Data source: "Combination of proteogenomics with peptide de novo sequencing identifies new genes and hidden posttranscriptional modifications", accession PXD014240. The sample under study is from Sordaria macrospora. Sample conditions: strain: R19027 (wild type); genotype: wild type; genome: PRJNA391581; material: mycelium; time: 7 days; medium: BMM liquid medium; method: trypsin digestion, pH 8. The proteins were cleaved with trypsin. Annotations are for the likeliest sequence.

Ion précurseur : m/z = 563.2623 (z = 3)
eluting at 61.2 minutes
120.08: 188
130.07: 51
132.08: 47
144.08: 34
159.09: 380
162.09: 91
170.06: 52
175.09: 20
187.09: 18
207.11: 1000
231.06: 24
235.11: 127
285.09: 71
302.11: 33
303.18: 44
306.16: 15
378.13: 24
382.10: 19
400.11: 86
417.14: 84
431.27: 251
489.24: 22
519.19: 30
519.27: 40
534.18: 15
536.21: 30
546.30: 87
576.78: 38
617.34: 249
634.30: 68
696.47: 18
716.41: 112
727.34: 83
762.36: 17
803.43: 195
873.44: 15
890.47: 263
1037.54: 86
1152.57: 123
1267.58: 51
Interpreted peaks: 431.27 (y3) | 546.30 (y4) | 617.34 (y5) | 716.41 (y6) | 803.43 (y7) | 890.47 (y8) | 1037.54 (y9) | 519.27 (y9^2) | 1152.57 (y10) | 576.78 (y10^2) | 1267.58 (y11) | 634.30 (y11^2) | 727.34 (y12^2) | 235.11 (b2) | 536.21 (b4) | 873.44 (y8-NH3) | 207.11 (a2) | 231.06 (internal DD) | 302.11 (internal WD) | 378.13 (internal DDF) | 417.14 (internal WDD) | 159.09 (W immonium)
First choice: SFWDDFSSVADQRK, near certain
Formula: C75H106N20O25; Error: +0.8 ppm; Share of listed intensity explained: 80%; Measured neutral mass: 1686.765 Da; Order not shown by the fragments: S1-F2, Q12-K14